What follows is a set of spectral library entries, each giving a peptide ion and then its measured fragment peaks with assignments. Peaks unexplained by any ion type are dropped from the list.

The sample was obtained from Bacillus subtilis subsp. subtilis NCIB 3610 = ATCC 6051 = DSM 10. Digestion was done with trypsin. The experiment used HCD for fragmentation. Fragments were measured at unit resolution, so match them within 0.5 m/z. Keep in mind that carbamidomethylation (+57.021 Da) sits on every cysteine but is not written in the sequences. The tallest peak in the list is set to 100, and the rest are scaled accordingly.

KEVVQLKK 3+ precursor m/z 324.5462
- m/z 258.2; int 71; assignment b2
- m/z 275.2; int 100; assignment y2
- m/z 308.2; int 29; assignment y5(2+)
- m/z 388.3; int 81; assignment y3
- m/z 389.3; int 19; assignment y3 iso1
- m/z 413.6; int 71; assignment b7(2+)
- m/z 422.4; int 16; assignment y7(2+)
- m/z 456.2; int 53; assignment b4
- m/z 457.2; int 13; assignment b4 iso1
- m/z 516.3; int 56; assignment y4
- m/z 598.5; int 11; assignment y5-17
- m/z 615.3; int 64; assignment y5
- m/z 616.3; int 24; assignment y5 iso1
ID confidence: 99%

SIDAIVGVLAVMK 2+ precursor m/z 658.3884
- m/z 201.1; int 34; assignment b2
- m/z 278.1; int 18; assignment y2
- m/z 316.1; int 69; assignment b3
- m/z 369.1; int 34; assignment b4-18
- m/z 377.2; int 19; assignment y3
- m/z 387.1; int 77; assignment b4
- m/z 388.2; int 14; assignment b4 iso1
- m/z 448.3; int 24; assignment y4
- m/z 482.2; int 24; assignment b5-18
- m/z 500.3; int 20; assignment b5
- m/z 561.2; int 17; assignment y5
- m/z 717.3; int 100; assignment y7
- m/z 718.3; int 22; assignment y7 iso1
- m/z 816.4; int 90; assignment y8
- m/z 817.4; int 23; assignment y8 iso1
- m/z 929.5; int 30; assignment y9
- m/z 1000.5; int 16; assignment y10
- m/z 1115.7; int 60; assignment y11
- m/z 1116.7; int 29; assignment y11 iso1
ID confidence: 99%

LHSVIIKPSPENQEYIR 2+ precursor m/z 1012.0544
- m/z 223.2; int 13; assignment a2
- m/z 251.1; int 93; assignment b2
- m/z 320.2; int 37; assignment b3-18
- m/z 338.2; int 52; assignment b3
- m/z 409.2; int 19; assignment a4
- m/z 419.2; int 68; assignment b4-18
- m/z 420.1; int 11; assignment b4-18 iso1
- m/z 437.2; int 86; assignment b4
- m/z 438.2; int 9; assignment b4 iso1
- m/z 451.2; int 20; assignment y3
- m/z 522.2; int 40; assignment a5
- m/z 532.2; int 29; assignment b5-18
- m/z 550.3; int 100; assignment b5
- m/z 551.3; int 20; assignment b5 iso1
- m/z 645.3; int 26; assignment b6-18
- m/z 663.3; int 55; assignment b6
- m/z 791.5; int 10; assignment b7
- m/z 822.2; int 13; assignment y6
- m/z 887.1; int 17; assignment y15(2+)
- m/z 955.4; int 10; assignment y16(2+)
- m/z 1048.4; int 11; assignment y8
- m/z 1135.5; int 9; assignment y9
ID confidence: 99%

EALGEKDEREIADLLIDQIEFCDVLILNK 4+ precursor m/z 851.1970
- m/z 201.1; int 52; assignment b2
- m/z 261.0; int 79; assignment y2
- m/z 357.2; int 55; assignment y3-17
- m/z 374.3; int 100; assignment y3
- m/z 472.2; int 56; assignment a5
- m/z 487.2; int 88; assignment y4
- m/z 600.4; int 74; assignment y5
- m/z 671.5; int 51; assignment b12(2+)
- m/z 699.5; int 68; assignment y6
- m/z 814.4; int 60; assignment y7
- m/z 841.8; int 45; assignment b15(2+)
- m/z 1121.7; int 46; assignment y9
ID confidence: 99%

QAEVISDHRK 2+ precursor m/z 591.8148
- m/z 303.2; int 3; assignment y2
- m/z 311.1; int 7; assignment b3-18
- m/z 312.1; int 17; assignment b3-17
- m/z 329.1; int 12; assignment b3
- m/z 410.2; int 6; assignment b4-18
- m/z 428.0; int 10; assignment b4 or y7(2+)
- m/z 440.2; int 38; assignment y3
- m/z 441.2; int 6; assignment y3 iso1
- m/z 519.0; int 10; assignment y9-18(2+) or b9(2+)
- m/z 523.3; int 2; assignment b5-18
- m/z 524.2; int 2; assignment b5-17
- m/z 527.7; int 4; assignment y9(2+)
- m/z 555.2; int 5; assignment y4
- m/z 583.2; int 100; assignment precursor-18(2+)
- m/z 624.2; int 3; assignment y5-18
- m/z 642.2; int 24; assignment y5
- m/z 643.2; int 5; assignment y5 iso1
- m/z 725.3; int 6; assignment b7-18
- m/z 737.5; int 2; assignment y6-18
- m/z 743.2; int 1; assignment b7
- m/z 755.3; int 23; assignment y6
- m/z 756.3; int 7; assignment y6 iso1
- m/z 854.4; int 10; assignment y7
- m/z 855.4; int 5; assignment y7 iso1
- m/z 983.4; int 11; assignment y8
- m/z 984.5; int 5; assignment y8 iso1
- m/z 1054.5; int 3; assignment y9
ID confidence: 99%